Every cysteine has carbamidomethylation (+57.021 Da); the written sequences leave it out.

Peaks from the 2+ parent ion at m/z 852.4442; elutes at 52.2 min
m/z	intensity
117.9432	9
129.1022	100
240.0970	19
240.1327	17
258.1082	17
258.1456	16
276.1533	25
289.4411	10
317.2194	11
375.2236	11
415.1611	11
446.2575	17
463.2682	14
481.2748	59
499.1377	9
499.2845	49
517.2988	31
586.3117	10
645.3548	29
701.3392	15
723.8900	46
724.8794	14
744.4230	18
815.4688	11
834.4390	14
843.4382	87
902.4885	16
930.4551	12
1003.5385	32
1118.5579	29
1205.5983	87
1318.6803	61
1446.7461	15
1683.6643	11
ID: EQKLSDTSAVQAAVEK (99%)
Modified residues: none | Chemical formula: C71H122N20O28 | Precursor mass error: +0.1 ppm | Matched intensity: 84% | Bonds covered: 13 of 15 | From protein: Foldase protein PrsA (prsA, A0ABM5LUI5) | Species: Bacillus atrophaeus | Residues whose order the peaks leave open: E1-Q2, E15-K16
Fragment annotation:
- 129.1022: y1-H2O
- 240.0970: b2-H2O
- 258.1082: b2
- 258.1456: y2-H2O
- 276.1533: y2
- 375.2236: y3
- 446.2575: y4
- 481.2748: b4-H2O
- 499.2845: b4
- 517.2988: y5
- 586.3117: b5
- 645.3548: y6
- 701.3392: b6
- 723.8900: y14^2+
- 744.4230: y7
- 815.4688: y8
- 843.4382: parent-H2O^2+
- 902.4885: y9
- 1003.5385: y10
- 1118.5579: y11
- 1205.5983: y12
- 1318.6803: y13

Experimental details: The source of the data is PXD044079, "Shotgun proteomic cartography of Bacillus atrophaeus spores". The sample derives from Bacillus atrophaeus ATCC 9372. Protease: trypsin. Instrument | Q Exactive HF.